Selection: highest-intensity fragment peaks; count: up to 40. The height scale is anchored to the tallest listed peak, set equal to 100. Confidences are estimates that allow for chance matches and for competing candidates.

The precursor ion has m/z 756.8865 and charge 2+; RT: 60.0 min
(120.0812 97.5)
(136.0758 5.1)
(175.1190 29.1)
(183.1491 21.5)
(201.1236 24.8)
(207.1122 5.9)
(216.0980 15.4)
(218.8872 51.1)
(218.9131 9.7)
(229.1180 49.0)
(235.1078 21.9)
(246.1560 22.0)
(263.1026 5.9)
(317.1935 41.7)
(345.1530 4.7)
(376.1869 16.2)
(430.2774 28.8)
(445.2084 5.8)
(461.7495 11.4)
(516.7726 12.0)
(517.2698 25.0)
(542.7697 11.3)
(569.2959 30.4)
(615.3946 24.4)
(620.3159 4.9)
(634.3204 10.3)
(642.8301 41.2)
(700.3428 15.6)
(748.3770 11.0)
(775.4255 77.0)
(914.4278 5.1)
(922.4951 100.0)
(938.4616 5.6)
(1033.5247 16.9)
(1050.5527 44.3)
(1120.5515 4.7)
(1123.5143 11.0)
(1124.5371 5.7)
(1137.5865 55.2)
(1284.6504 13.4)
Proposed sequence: LDFSQFC[Carbamidomethyl]K[Carbamidomethyl]LAAR (high, 90%)
Mods: carbamidomethylation on C7 and carbamidomethylation on K8; Elemental formula: C67H105N19O19S; Monoisotopic mass: 1511.7555 Da; Explained intensity: 84%; Taxon: Drosophila melanogaster; Order not shown by the fragments: none
What each peak is: y7 = 922.50, F immonium = 120.08, y6 = 775.43, y9 = 1137.59, b2 = 229.12, y8 = 1050.55, y3 = 317.19, y10^2 = 642.83, y9^2 = 569.30, y1 = 175.12, y4 = 430.28, y8-17^2 = 517.27, a2 = 201.12, y5 = 615.39, y2 = 246.16, internal-FS = 235.11, y8-17 = 1033.52, b3 = 376.19, y11^2 = 700.34, internal-SQ = 216.10, y10 = 1284.65, y7^2 = 461.75, parent-17^2 = 748.38, internal-FS-28 = 207.11, internal-DF = 263.10, b4-18 = 445.21, y9-17 = 1120.55

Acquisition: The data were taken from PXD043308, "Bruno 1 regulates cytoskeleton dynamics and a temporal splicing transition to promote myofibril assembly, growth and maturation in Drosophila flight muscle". The sample was prepared from Drosophila melanogaster. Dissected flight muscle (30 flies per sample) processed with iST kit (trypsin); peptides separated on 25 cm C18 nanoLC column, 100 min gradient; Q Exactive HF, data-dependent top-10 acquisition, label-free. Sample details: material: flight muscle. Digested with trypsin. Instrument = Q Exactive HF; fragmentation = HCD.